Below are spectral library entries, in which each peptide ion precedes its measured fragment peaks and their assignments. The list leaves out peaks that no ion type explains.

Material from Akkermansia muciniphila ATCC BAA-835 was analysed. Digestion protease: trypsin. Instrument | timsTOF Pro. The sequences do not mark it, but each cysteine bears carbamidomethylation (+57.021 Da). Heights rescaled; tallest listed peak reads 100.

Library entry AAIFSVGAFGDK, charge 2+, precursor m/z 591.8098
256.165 10 b3
262.142 2 y2
319.161 9 y3
320.124 2 FGD internal
375.240 3 a4
403.236 3 b4
462.272 1 a5
466.228 13 y4
472.253 4 b5-H2O
490.264 5 b5
511.767 3 y10-H2O++
537.266 7 y5
556.289 1 y11++
571.321 3 b6-H2O
576.270 3 y6-H2O
582.805 1 precursor-H2O++
594.285 58 y6
646.351 2 b7
693.354 37 y7
762.376 4 y8-H2O
780.385 100 y8
909.437 8 y9-H2O
927.454 93 y9
1040.540 19 y10
Estimated confidence: 0.99

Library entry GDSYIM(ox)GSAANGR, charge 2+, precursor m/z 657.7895
232.141 2 y2
251.102 3 SY internal
260.090 5 b3
346.173 4 SYI-H2O internal
346.183 9 y3
364.189 3 SYI internal
395.156 17 a4
405.140 17 b4-H2O
417.220 9 y4
423.150 18 b4
488.254 8 y5
508.238 21 a5
511.222 3 SYIM(ox) internal
518.224 9 b5-H2O
536.233 21 b5
575.290 10 y6
614.301 2 y7-H2O
615.278 3 y7-NH3
619.268 10 b6-CH4SO
632.309 84 y7
648.784 10 precursor-H2O++
665.259 5 b6-H2O
683.269 13 b6
715.345 21 y8-CH4SO
740.287 6 b7
779.344 100 y8
809.311 2 b8-H2O
827.315 2 b8
828.428 10 y9-CH4SO
892.431 58 y9
898.359 2 b9
969.393 2 b10
1055.491 15 y10
1124.516 3 y11-H2O
1142.524 13 y11
1257.552 3 y12
1314.564 91 precursor
Estimated confidence: 0.99

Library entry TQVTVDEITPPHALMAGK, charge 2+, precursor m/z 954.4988
230.114 3 b2
329.182 5 b3
412.214 1 b4-H2O
430.229 4 b4
511.289 4 b5-H2O
529.292 1 b5
644.324 5 b6
647.332 2 PPHALM internal
727.393 1 y7
755.351 2 b7-H2O
773.375 4 b7
824.438 2 y8
868.431 1 b8-H2O
886.446 2 b8
921.489 12 y9
970.487 1 b9-NH3
987.499 2 b9
1022.543 3 y10
1579.819 4 y15
1678.877 5 y16
1907.983 100 precursor
Estimated confidence: 0.99

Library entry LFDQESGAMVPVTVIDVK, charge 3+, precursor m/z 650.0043
246.181 4 y2
261.161 1 b2
298.175 4 PVT internal
397.243 3 VPVT internal
474.288 2 y4
485.299 2 y9++
504.245 4 b4
510.327 2 PVTVI internal
573.362 5 y5
625.352 12 PVTVID internal
633.285 7 b5
674.407 23 y6
720.325 2 b6
773.476 6 y7
777.340 4 b7
830.368 8 b8-H2O
848.374 26 b8
870.526 100 y8
962.403 3 b9-NH3
979.415 16 b9
1078.475 2 b10
1175.522 2 b11
Estimated confidence: 0.99